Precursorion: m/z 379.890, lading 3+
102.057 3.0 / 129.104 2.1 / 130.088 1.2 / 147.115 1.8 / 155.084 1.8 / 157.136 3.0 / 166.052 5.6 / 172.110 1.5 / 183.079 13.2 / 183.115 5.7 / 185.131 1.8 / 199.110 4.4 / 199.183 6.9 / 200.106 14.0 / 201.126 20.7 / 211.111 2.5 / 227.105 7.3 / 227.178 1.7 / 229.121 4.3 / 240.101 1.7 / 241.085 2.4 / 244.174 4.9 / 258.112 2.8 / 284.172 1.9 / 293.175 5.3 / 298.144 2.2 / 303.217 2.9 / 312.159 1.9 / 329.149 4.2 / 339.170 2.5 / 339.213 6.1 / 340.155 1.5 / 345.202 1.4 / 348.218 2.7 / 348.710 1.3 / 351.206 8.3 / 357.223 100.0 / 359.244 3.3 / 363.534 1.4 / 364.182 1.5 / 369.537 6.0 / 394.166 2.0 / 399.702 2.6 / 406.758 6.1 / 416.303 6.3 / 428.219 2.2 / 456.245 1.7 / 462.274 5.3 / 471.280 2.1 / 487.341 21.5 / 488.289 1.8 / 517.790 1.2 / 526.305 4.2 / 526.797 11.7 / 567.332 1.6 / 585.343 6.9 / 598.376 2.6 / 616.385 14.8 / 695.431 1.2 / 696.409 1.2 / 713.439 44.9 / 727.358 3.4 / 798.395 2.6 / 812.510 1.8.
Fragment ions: y1 147.115, y6 727.358, y6^2 364.182, y7 798.395, y7^2 399.702, y8^2 456.245, b2 227.178, y1-H2O 129.104, y1-NH3 130.088, a2 199.183
Proposed sequence: LILASNNQHK (confidence 90%)
Bond coverage: 4 of 9
Precursor neutral mass: 1136.648 Da
Likely also present: AQEVPEAIRK/3 at m/z 380.89, with b2 200.106, y2 303.217, b3 329.149, y3 416.303, b4 428.219, y4 487.341, y5 616.385, y6 713.439, y7 812.510

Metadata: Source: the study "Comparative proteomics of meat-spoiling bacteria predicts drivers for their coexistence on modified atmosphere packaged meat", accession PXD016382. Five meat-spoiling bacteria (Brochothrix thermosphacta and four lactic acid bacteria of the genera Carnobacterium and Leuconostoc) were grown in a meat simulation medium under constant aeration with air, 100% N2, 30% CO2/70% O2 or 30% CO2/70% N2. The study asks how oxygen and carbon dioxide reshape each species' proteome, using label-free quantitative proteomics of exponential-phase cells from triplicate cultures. Experimental condition: material: bacterial cells; medium: meat simulation medium; time: exponential growth phase. For digestion, trypsin was used. Recorded with HCD fragmentation (instrument: Q Exactive HF-X).